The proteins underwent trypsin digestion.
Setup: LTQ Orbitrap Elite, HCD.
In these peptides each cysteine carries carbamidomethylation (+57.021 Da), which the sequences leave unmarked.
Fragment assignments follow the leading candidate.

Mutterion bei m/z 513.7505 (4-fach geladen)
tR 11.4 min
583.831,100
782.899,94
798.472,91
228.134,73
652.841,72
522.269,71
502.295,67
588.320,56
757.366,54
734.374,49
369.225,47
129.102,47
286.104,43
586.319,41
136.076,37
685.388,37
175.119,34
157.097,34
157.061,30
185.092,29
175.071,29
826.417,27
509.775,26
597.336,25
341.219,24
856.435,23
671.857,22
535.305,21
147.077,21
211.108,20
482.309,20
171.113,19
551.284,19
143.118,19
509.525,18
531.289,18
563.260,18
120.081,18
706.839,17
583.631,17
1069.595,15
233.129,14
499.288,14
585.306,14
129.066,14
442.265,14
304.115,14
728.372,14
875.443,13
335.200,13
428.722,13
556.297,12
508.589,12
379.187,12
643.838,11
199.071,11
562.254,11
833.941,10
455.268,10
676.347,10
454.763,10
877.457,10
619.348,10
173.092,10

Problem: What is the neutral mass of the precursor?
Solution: Subtract 1.00728 from the m/z and multiply the result by 4: 2050.973 Da.

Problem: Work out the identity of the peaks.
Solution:
mz,ion
175.119,y1
502.295,y8++
335.200,y8+++
588.320,y10++
652.841,y11++
734.374,y12++
782.899,y13++
522.269,y13+++
826.417,y14++
551.284,y14+++
583.631,y15+++
175.071,b2
304.115,b3
643.838,y11-H2O++
157.061,b2-H2O
286.104,b3-H2O
147.077,a2
136.076,imm. Y

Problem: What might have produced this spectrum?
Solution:
1) SSEPSPYEGDTRVCLAKR: 99%

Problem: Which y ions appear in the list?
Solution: y1, y8, y10, y11, y12, y13, y14 and y15.